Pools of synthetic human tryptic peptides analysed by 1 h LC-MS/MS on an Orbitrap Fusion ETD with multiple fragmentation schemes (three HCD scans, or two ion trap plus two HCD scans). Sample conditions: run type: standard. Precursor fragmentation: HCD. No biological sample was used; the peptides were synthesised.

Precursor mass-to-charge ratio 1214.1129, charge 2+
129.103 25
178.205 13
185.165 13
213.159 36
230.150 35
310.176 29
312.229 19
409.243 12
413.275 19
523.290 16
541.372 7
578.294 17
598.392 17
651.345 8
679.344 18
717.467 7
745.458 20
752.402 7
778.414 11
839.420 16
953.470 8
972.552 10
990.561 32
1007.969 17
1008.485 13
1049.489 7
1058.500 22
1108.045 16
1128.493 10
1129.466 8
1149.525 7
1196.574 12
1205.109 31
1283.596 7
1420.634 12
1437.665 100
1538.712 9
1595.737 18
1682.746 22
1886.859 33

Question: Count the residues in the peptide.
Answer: It contains 23 residues.

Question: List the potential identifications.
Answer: LVVTKGFSGTPGSNENSTQNVYK
Confidence in the match: very high, 99%
Alternative assignments: n/a

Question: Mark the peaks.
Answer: [(129.103, "y1-H2O"), (185.165, "a2"), (213.159, "b2"), (230.150, "internal TK"), (310.176, "y2"), (312.229, "b3"), (409.243, "y3"), (413.275, "b4"), (523.290, "y4"), (541.372, "b5"), (598.392, "b6"), (651.345, "y5"), (717.467, "a7"), (745.458, "b7"), (752.402, "y6"), (839.420, "y7"), (953.470, "y8"), (972.552, "b10-H2O"), (990.561, "b10"), (1007.969, "y19²⁺"), (1049.489, "y20-H2O²⁺"), (1058.500, "y20²⁺"), (1108.045, "y21²⁺"), (1196.574, "y10"), (1205.109, "parent-H2O²⁺"), (1283.596, "y11"), (1420.634, "y13-NH3"), (1437.665, "y13"), (1538.712, "y14"), (1595.737, "y15"), (1682.746, "y16"), (1886.859, "y18")]

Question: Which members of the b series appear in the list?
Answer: b2, b3, b4, b5, b6, b7 and b10.